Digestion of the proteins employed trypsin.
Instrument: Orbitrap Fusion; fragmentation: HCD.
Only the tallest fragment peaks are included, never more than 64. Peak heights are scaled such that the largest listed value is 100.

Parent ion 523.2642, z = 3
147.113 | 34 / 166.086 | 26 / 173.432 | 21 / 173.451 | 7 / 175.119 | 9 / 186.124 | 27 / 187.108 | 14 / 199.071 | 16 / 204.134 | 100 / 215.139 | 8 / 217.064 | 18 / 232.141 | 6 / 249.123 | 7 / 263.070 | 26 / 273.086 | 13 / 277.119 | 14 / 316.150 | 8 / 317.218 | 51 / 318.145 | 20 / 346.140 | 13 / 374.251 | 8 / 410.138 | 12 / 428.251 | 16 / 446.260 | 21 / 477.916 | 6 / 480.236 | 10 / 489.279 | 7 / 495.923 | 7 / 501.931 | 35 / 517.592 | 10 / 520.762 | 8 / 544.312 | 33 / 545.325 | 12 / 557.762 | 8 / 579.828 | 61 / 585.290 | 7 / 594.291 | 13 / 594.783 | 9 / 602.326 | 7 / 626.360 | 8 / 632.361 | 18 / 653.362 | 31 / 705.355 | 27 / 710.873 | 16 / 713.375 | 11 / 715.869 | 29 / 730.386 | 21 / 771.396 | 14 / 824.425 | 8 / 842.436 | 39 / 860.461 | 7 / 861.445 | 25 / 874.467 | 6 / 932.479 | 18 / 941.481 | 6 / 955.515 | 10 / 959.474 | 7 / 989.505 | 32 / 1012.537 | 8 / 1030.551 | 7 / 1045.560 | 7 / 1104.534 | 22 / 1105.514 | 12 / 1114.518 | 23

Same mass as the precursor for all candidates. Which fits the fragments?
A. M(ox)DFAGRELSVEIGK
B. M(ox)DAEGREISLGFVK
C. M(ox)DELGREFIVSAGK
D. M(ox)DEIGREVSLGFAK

Answer: A

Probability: 99%
Assigned peaks: 147.113: y1, 186.124: y2-H2O, 187.108: y2-NH3, 199.071: b2-CH4SO, 204.134: y2, 263.070: b2, 316.150: SVE internal, 317.218: y3, 346.140: b3-CH4SO, 410.138: b3, 428.251: y4-H2O, 446.260: y4, 501.931: parent-CH4SO+++, 517.592: parent-NH3+++, 544.312: y10++, 545.325: y5, 579.828: y11++, 632.361: y6, 653.362: y12++, 710.873: y13++